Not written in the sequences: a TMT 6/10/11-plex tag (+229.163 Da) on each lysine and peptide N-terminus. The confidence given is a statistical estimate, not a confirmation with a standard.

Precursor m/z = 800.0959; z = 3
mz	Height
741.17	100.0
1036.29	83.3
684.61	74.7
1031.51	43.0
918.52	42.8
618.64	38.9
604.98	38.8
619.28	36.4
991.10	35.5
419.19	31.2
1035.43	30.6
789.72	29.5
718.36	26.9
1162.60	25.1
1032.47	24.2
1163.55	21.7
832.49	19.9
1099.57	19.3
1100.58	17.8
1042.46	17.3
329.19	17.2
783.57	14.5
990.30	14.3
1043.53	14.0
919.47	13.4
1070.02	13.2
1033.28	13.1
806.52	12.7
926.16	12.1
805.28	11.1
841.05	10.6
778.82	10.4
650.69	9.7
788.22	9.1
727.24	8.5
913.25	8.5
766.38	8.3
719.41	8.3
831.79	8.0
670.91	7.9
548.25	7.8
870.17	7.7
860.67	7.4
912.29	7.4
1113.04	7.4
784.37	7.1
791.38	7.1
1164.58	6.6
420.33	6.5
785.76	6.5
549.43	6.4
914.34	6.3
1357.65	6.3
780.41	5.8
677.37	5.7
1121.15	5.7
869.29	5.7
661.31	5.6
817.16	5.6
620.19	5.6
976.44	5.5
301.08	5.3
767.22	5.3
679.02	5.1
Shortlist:
1. VPPATAFEGHMLLSGLEPFR: confident
Elemental formula: C108[13C]4H173N26[15N]O29S | Error: -2.5 ppm | Matched intensity: 59% | Protein: Methionine synthase (MTR, Q99707) | Location: 345-364 | Species: Homo sapiens | Stretches of unproven order: P2-A6, F7-E8, P18-F19
Labelled peaks:
mz,ion
419.19,y3 +PFR
548.25,y4 +E
661.31,y5 +L
718.36,y6 +G
805.28,y7 +S
918.52,y8 +L
1031.51,y9 +L
1162.60,y10 +M
650.69,y11 2+ +H
679.02,y12 2+ +G
817.16,y14 2+ +FE
1035.43,y19 2+
329.19,b1 +V
766.38,b6
1042.46,b8 +FE
1099.57,b9 +G
618.64,b10 2+ +H
684.61,b11 2+ +M
741.17,b12 2+ +L
841.05,b14 2+ +LS
869.29,b15 2+ +G
926.16,b16 2+ +L
990.30,b17 2+ +E
1113.04,b19 2+ +PF
677.37,b5-H2O
420.33,y3 M+1
719.41,y6 M+1
767.22,b6 M+1
919.47,y8 M+1
1032.47,y9 M+1
1043.53,b8 M+1
1163.55,y10 M+1

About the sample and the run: Species of origin: Homo sapiens. Conditions of this sample: material: nuclear lysate; extract: streptavidin enrichment of biotin-tagged chromatin proteins. Digestion: trypsin. For these measurements the instrument was LTQ Orbitrap and fragmentation was done by CID. The fragment scans are low resolution (about ±0.5 m/z).